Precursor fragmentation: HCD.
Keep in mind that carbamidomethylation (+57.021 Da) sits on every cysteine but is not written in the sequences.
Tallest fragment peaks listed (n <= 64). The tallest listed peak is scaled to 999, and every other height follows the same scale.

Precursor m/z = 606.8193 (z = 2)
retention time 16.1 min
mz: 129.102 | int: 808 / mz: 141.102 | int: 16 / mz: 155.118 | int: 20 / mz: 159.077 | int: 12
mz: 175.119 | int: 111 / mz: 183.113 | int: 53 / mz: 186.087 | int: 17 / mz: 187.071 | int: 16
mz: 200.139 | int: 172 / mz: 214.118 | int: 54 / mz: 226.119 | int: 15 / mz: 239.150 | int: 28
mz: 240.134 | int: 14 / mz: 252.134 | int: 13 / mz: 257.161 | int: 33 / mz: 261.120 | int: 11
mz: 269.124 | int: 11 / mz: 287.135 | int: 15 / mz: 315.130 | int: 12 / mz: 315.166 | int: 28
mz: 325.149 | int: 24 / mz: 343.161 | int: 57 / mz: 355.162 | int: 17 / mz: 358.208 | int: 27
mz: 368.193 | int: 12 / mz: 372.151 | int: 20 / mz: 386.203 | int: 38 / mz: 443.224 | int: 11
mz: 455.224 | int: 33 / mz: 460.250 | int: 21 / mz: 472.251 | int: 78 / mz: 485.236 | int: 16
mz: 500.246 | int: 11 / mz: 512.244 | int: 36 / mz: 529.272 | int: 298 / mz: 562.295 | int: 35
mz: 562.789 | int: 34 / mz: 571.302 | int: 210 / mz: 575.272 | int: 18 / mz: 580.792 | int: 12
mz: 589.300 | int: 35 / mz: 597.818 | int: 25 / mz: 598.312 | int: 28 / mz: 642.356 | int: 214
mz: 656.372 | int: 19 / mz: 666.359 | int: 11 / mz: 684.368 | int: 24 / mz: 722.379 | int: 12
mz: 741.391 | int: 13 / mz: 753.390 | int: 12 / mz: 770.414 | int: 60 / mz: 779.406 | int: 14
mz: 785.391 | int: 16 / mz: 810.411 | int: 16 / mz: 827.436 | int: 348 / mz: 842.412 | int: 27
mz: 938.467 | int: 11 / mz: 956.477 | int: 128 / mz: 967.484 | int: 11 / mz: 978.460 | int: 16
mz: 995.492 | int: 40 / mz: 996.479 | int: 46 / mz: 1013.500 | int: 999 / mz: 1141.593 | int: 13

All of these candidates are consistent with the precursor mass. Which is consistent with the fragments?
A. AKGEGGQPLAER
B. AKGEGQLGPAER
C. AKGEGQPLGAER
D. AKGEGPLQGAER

B, sequence AKGEGQLGPAER.

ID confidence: 0.99
Peaks accounted for: 1013.500 = y10 | 827.436 = y8 | 529.272 = y5 | 642.356 = y6 | 571.302 = y11++ | 200.139 = b2 | 956.477 = y9 | 175.119 = y1 | 472.251 = y4 | 770.414 = y7 | 183.113 = b2-NH3 | 996.479 = y10-NH3 | 995.492 = y10-H2O | 386.203 = b4 | 512.244 = y5-NH3 | 562.295 = y11-H2O++ | 562.789 = y11-NH3++ | 455.224 = y4-NH3 | 257.161 = b3 | 598.312 = precursor-NH3++ | 239.150 = b3-H2O | 315.166 = KGE internal | 358.208 = a4 | 597.818 = precursor-H2O++ | 684.368 = b7 | 372.151 = GEGQ internal | 656.372 = a7 | 186.087 = GQ internal | 355.162 = GPAE internal | 187.071 = GE internal | 810.411 = y8-NH3 | 226.119 = GPA internal | 287.135 = y2-NH3 | 240.134 = b3-NH3 | 1141.593 = y11 | 741.391 = b8 | 753.390 = y7-NH3 | 315.130 = EGQ internal | 159.077 = GE-CO internal | 368.193 = b4-H2O | 443.224 = b5 | 938.467 = y9-H2O | 666.359 = b7-H2O